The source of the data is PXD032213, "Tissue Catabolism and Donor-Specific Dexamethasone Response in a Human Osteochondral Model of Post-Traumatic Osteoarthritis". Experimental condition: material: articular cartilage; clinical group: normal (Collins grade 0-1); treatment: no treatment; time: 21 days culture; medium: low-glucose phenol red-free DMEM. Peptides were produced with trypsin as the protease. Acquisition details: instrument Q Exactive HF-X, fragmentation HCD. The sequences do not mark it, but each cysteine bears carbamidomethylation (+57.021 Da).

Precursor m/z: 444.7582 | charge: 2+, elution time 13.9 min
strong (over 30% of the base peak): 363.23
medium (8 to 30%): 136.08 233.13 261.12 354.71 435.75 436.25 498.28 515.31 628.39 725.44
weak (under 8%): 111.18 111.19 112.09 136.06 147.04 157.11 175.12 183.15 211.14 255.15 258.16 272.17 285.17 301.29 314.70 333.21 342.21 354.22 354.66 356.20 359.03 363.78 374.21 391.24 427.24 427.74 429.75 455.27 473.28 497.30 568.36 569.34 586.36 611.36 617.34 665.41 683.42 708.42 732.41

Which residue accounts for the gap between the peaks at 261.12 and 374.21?
Observed difference: 113.09. Matching residue: leucine or isoleucine (L/I). Residue mass: 113.08.

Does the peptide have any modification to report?
No modification to report.

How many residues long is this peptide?
Length: 7 residues.

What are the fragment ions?
y1 +R	175.12
y2 +P	272.17
y4 +SR	515.31
y4(2+)	258.16
y5 +I	628.39
y5(2+)	314.70
y6 +P	725.44
y6(2+)	363.23
b2 +YP	261.12
b3 +I	374.21
b5 +SR	617.34
y1-H2O	157.11
y2-NH3	255.15
y4-H2O	497.30
y4-NH3	498.28
y5-NH3	611.36
y6-NH3	708.42
y6-H2O(2+)	354.22
y6-NH3(2+)	354.71
b3-H2O	356.20
a2	233.13
p-H2O(2+)	435.75
p-NH3(2+)	436.25
int(PI-CO)	183.15
int(PI)	211.14
imm R-NH3	112.09
imm Y	136.08

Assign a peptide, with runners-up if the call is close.
YPISRPR
Match probability: 0.99

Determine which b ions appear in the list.
b2, b3 and b5.

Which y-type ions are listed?
y1, y2, y4, y5 and y6.